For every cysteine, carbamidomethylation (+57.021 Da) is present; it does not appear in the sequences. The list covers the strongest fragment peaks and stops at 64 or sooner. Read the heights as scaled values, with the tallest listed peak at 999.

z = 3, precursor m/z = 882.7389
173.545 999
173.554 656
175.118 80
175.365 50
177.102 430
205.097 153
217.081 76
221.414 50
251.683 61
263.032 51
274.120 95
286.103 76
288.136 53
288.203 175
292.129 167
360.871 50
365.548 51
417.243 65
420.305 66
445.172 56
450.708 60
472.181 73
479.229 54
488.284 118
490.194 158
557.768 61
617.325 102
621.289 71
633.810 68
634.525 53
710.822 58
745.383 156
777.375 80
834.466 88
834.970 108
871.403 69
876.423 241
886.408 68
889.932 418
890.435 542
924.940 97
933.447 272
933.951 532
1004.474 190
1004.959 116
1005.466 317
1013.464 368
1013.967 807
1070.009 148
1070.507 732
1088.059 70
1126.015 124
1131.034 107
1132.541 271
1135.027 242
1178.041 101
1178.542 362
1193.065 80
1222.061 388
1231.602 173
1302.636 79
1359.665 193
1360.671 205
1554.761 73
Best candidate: GFSSELCSPQGHGAVQQMQEAELR
Estimated probability: 99%
PTMs: only the fixed ones
Calculated monoisotopic mass: 2645.1962 Da
Precursor error: -0.5 ppm
From protein: Tyrosine-protein kinase Fes/Fps (Fes, P16879)
Protein positions: 2-25
Measured neutral mass: 2645.195 Da
Residues whose order the peaks leave open: G1-F2, S4-E5, P9-Q10, G11-H12
Fragment matches: 175.12 y1, 288.20 y2, 417.24 y3, 488.28 y4, 617.33 y5, 745.38 y6, 876.42 y7, 1004.47 y8, 1132.54 y9, 1231.60 y10, 1302.64 y11, 1359.67 y12, 777.38 y14^2, 889.93 y16^2, 933.45 y17^2, 1013.46 y18^2, 1070.01 y19^2, 1178.04 y21^2, 205.10 b2, 292.13 b3, 621.29 b6, 557.77 y9-H2O^2, 924.94 y17-NH3^2, 1004.96 y18-NH3^2, 1126.02 y20-NH3^2, 274.12 b3-H2O, 490.19 b5-H2O, 177.10 a2, 890.44 y16^2 13C, 933.95 y17^2 13C, 1013.97 y18^2 13C, 1360.67 y12 13C

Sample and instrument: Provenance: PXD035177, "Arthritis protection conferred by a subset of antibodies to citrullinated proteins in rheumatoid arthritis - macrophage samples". The biological source of the sample is Mus musculus. The proteins were cleaved with trypsin. Instrument: Orbitrap Fusion Lumos (fragmentation by HCD).